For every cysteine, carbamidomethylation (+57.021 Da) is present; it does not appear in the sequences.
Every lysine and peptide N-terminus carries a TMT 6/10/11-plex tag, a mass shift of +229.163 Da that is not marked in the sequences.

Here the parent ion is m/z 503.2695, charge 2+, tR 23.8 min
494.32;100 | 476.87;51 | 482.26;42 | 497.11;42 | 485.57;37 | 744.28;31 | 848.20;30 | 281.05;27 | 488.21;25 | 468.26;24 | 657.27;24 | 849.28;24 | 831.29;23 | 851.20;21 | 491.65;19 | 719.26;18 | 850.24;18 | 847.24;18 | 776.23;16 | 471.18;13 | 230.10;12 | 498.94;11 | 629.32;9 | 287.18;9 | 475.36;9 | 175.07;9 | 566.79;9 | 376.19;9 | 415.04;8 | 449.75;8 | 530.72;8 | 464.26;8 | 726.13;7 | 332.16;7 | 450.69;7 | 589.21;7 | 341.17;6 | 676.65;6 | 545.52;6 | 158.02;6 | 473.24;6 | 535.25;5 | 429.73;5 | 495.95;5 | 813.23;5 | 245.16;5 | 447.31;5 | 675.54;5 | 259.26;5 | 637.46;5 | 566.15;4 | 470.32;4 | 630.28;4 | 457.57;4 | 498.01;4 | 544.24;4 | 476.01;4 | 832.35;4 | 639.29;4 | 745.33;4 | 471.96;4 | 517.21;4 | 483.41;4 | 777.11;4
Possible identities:
1. GPSWSSR | 95%
Calculated monoisotopic mass: 1004.5242 Da | Precursor mass error: +0.2 ppm | Bond coverage: 5 of 6 | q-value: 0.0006 | Protein: MAP/microtubule affinity-regulating kinase 4 (Mark4, Q8CIP4) | Position in protein: 30-36 | Stretches of unproven order: P2-S3
Fragment annotation: 158.02 -> y1-NH3+, 175.07 -> y1+, 287.18 -> b1+, 332.16 -> y3-NH3+, 471.18 -> b3+, 494.32 -> p-H2O++, 517.21 -> y4-H2O+, 535.25 -> y4+, 629.32 -> a4+, 639.29 -> b4-H2O+, 657.27 -> b4+, 719.26 -> y6+, 744.28 -> b5+, 745.33 -> b5+ M+1, 813.23 -> b6-H2O+, 831.29 -> b6+, 832.35 -> b6+ M+1

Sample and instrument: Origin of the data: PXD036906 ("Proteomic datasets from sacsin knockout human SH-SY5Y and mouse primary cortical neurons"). The sample was taken from Mus musculus. Cleavage enzyme: trypsin. The fragments were produced by CID. MS2 resolution: low (0.5 m/z tolerance).